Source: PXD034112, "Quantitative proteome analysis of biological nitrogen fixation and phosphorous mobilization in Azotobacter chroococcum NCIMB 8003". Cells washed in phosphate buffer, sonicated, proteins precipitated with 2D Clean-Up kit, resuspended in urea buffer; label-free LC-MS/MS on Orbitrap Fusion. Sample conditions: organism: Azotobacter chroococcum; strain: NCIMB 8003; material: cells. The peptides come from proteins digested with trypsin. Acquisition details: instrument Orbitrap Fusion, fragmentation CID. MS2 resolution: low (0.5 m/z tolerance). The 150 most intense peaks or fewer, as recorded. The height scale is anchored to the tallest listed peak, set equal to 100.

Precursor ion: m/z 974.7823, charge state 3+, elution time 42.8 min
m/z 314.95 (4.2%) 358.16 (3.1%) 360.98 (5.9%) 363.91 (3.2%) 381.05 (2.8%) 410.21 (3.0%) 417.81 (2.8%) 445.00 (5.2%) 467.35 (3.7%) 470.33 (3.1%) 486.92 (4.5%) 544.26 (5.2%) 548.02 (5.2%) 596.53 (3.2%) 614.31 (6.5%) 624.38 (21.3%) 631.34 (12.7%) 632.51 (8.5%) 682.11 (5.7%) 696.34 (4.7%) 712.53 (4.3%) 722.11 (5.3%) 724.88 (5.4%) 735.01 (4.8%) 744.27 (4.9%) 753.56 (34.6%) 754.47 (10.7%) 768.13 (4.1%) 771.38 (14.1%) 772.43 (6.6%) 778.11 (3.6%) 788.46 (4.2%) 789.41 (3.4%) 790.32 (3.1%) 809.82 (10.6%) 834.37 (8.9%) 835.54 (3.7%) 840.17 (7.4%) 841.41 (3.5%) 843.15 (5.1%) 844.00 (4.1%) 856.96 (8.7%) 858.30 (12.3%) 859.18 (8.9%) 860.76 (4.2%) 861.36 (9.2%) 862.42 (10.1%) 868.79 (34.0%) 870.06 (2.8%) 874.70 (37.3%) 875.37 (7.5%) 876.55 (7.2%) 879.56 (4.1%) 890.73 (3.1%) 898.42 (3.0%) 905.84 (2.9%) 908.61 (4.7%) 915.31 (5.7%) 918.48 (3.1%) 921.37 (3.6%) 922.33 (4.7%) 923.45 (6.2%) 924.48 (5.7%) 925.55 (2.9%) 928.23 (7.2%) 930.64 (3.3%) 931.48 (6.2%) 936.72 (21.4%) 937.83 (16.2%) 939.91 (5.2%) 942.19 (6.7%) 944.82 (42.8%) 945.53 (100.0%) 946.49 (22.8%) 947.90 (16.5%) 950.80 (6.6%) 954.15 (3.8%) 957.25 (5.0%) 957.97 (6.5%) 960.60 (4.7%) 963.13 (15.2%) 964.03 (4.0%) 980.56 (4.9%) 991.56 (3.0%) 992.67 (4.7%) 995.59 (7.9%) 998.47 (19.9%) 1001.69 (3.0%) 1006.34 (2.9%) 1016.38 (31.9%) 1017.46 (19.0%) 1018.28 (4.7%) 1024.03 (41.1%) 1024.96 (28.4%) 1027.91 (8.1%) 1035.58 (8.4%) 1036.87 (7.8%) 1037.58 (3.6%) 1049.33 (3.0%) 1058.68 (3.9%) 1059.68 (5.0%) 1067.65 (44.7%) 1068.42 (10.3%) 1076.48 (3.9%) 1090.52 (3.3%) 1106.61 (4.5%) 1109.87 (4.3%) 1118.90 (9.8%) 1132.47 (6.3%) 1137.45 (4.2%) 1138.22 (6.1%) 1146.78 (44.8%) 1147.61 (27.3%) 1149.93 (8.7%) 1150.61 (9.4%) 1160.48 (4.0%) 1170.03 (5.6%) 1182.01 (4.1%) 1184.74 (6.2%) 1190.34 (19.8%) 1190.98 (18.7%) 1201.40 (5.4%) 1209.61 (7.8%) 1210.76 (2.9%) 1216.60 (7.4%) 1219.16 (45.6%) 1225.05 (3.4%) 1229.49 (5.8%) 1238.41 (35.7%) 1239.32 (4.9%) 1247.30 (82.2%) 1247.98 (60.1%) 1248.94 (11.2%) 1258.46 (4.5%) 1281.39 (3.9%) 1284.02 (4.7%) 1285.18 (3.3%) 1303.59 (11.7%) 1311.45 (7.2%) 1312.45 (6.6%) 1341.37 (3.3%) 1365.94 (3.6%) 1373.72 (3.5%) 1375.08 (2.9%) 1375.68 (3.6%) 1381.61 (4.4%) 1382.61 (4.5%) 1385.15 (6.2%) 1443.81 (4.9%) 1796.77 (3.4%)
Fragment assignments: 624.38 = y7 | 834.37 = y9 | 921.37 = y10 | 724.88 = y15++ | 753.56 = y16++ | 861.36 = y18++ | 944.82 = y20++ | 995.59 = y21++ | 1024.03 = y22++ | 1067.65 = y23++ | 1146.78 = y25++ | 1190.34 = y26++ | 1247.30 = y28++ | 874.70 = y29+++ | 544.26 = b5 | 631.34 = b6 | 1149.93 = b24++ | 771.38 = b8-H2O | 858.30 = b9-H2O | 1016.38 = b11-H2O | 772.43 = b8-H2O M+1 | 835.54 = y9 M+1 | 1017.46 = b11-H2O M+1
Peptide matches:
* DWQGGSGTSGTPASQGGNRAESPIGGPAGEH (prob. 98%)
Chemical formula: C119H180N40O47; Calculated mass: 2921.2925 Da; Matched intensity: 33%; Cleavages seen: 14 of 30; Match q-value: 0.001; Neutral mass: 2921.325 Da